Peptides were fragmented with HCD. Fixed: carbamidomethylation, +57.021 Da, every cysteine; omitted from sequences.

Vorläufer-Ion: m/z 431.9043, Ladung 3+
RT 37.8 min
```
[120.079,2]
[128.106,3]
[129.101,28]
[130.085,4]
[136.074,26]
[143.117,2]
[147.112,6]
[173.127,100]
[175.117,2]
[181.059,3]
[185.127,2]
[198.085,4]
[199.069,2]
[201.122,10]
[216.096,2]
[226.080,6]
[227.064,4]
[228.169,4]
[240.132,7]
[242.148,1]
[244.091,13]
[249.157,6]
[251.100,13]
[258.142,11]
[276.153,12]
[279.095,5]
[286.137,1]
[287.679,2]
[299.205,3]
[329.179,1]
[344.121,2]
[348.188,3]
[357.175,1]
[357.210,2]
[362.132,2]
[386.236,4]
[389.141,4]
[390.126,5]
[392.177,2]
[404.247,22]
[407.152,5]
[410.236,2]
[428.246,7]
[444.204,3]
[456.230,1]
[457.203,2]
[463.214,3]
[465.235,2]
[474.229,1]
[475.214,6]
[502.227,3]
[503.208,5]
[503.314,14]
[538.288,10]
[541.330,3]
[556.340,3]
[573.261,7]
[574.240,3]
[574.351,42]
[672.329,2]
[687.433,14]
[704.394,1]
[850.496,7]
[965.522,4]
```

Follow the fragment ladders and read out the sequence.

Given a precursor m/z of 431.9043 and a charge of 3+, the neutral mass equals 1292.691 Da.

y ladder as read from the C-terminus, with water plus a proton (19.018) as the base:
y1 147.112: +128.094 = K
y2 276.153: +129.041 = E
y3 404.247: +128.094 = K
y4 503.314: +99.067 = V
y5 574.351: +71.037 = A
y6 687.433: +113.082 = L/I
y7 850.496: +163.063 = Y
y8 965.522: +115.026 = D
Final y -> MH+: 328.18 = a gap (residues unknown)

The b series is read from the N-terminus and starts from a proton (1.007):
b2 201.122: +200.115 = tentatively L/I + S, or T + V, order unknown
b3 329.179: +128.057 = Q
b4 444.204: +115.025 = D

Combined: [gap 200.115]QDYLAVKEK. These steps give only the mass of each gap. Read L as L or I.

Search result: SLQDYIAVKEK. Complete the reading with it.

SL accounts for the 200.115 gap (calc. 200.116).
Calculated mass 1292.698 Da; observed 1292.691 Da.

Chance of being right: 99%
Peak assignments:
129.10 → y1-H2O
130.09 → y1-NH3
136.07 → Imm-Y
147.11 → y1
173.13 → a2
185.13 → internal IA
201.12 → b2
216.10 → internal QD-CO
228.17 → internal VK
242.15 → internal LQ
244.09 → internal QD
251.10 → internal DY-CO
258.14 → y2-H2O
276.15 → y2
279.10 → internal DY
287.68 → y5(2+)
299.21 → internal AVK
329.18 → b3
348.19 → internal YIA
357.18 → internal LQD
357.21 → internal VKE
386.24 → y3-H2O
392.18 → internal DYI
404.25 → y3
407.15 → internal QDY
428.25 → internal AVKE
444.20 → b4
463.21 → internal DYIA
503.31 → y4
538.29 → y9-H2O(2+)
556.34 → y5-H2O
574.35 → y5
687.43 → y6
850.50 → y7
965.52 → y8